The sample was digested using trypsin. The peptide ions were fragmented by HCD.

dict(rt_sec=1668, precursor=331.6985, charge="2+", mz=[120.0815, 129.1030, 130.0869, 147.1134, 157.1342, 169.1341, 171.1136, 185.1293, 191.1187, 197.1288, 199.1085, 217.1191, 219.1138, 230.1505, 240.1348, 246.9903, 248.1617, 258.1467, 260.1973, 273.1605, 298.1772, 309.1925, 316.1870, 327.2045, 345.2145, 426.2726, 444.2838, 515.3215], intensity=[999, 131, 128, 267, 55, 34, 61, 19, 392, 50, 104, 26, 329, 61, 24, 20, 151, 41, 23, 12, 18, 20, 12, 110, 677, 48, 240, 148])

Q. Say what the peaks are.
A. 147.1134 -> y1, 248.1617 -> y2, 345.2145 -> y3, 444.2838 -> y4, 515.3215 -> y5, 219.1138 -> b2, 129.1030 -> y1-H2O, 130.0869 -> y1-NH3, 230.1505 -> y2-H2O, 327.2045 -> y3-H2O, 426.2726 -> y4-H2O, 191.1187 -> a2, 169.1341 -> internal VP-CO, 171.1136 -> internal AV, 197.1288 -> internal VP, 199.1085 -> internal PT, 298.1772 -> internal VPT, 120.0815 -> imm(F)

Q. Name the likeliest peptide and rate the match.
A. FAVPTK (confident, 99%)